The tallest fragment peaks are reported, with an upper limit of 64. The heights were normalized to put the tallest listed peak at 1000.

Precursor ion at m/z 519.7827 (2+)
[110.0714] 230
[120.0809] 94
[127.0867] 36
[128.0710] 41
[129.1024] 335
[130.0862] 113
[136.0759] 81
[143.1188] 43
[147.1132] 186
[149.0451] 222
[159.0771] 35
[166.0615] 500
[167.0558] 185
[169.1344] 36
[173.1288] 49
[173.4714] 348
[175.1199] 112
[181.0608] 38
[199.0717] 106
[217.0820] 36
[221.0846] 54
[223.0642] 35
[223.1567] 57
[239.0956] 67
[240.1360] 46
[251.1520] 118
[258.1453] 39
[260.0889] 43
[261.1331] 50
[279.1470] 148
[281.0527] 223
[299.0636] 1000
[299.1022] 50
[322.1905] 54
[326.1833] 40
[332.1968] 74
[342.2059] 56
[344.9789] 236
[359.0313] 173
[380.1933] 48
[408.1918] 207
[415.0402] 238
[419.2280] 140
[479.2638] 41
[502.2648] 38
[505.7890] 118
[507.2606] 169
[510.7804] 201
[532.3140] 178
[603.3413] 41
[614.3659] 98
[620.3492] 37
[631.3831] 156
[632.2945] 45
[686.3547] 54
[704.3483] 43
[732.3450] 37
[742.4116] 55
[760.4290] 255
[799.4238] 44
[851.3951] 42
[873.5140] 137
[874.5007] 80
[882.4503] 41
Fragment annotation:
y_1 +K 147.1132
y_3 +GQ 332.1968
y_4 +S 419.2280
y_5 +I 532.3140
y_6 +V 631.3831
y_7 +E 760.4290
y_8 +L 873.5140
b_1 +[+27.9949]-H 166.0615
b_2 +L 279.1470
b_3 +E 408.1918
b_4 +V 507.2606
b_5 +I 620.3492
y_1-H2O 129.1024
y_1-NH3 130.0862
y_2-NH3 258.1453
y_6-NH3 614.3659
y_7-H2O 742.4116
b_2-H2O 261.1331
a_2 251.1520
a_3 380.1933
a_4 479.2638
precursor-H2O^2 510.7804
internal LEV 342.2059
imm H 110.0714
Hits: {"[+27.9949]-HLEVISGQK": "90%"}
Modifications: formylation on the N-terminus
Elemental formula: C45H75N13O15
Precursor error: +0.3 ppm
Bond coverage: 7 of 8
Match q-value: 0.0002
Order not fixed by the main ion series: G7-Q8

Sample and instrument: Species of origin: Homo sapiens. Recorded for this sample: material: immortalized podocytes, streptavidin pulldown; treatment: BioID bait Cdc42; genotype: wild type. The protease here was trypsin. Measured on Orbitrap Fusion.